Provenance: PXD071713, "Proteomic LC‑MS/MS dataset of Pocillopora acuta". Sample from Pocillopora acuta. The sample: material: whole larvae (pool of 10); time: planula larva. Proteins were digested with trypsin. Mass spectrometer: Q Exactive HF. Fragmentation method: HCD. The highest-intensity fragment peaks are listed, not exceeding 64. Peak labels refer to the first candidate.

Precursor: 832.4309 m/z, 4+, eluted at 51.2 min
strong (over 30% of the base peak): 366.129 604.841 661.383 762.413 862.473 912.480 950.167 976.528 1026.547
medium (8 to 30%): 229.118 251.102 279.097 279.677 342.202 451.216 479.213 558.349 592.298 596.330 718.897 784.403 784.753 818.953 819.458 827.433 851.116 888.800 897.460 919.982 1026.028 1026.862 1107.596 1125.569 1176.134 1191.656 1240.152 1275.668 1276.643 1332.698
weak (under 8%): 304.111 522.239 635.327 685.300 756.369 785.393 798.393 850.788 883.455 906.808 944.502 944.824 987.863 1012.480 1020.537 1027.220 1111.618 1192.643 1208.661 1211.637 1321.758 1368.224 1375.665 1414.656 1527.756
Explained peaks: 558.349 y4; 279.677 y4 2+; 1111.618 y9; 1208.661 y10; 604.841 y10 2+; 1321.758 y11; 661.383 y11 2+; 718.897 y12 2+; 762.413 y13 2+; 818.953 y14 2+; 862.473 y15 2+; 919.982 y16 2+; 976.528 y17 2+; 1107.596 y19 2+; 1176.134 y20 2+; 1211.637 y21 2+; 1240.152 y22 2+; 1275.668 y23 2+; 850.788 y23 3+; 1332.698 y24 2+; 888.800 y24 3+; 1368.224 y25 2+; 912.480 y25 3+; 950.167 y26 3+; 987.863 y27 3+; 251.102 b2; 366.129 b3; 479.213 b4; 592.298 b5; 1375.665 b13; 785.393 y6-NH3; 1191.656 y10-NH3; 596.330 y10-NH3 2+; 451.216 a4; 229.118 int(DI); 279.097 int(YD); 342.202 int(DIL); 819.458 y14 2+ isotope; 851.116 y23 3+ isotope
Suggested sequence: SYDILANAGAHYVIDSISDLPPVIEDINRR, probability 0.99
Elemental formula: C147H232N40O48
Intensity explained: 77%
Backbone bonds with an ion: 20 of 29
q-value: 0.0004
Measured neutral mass: 3325.694 Da
Order not shown by the fragments: S1-Y2, Y12-V13, P22-D26, I27-R30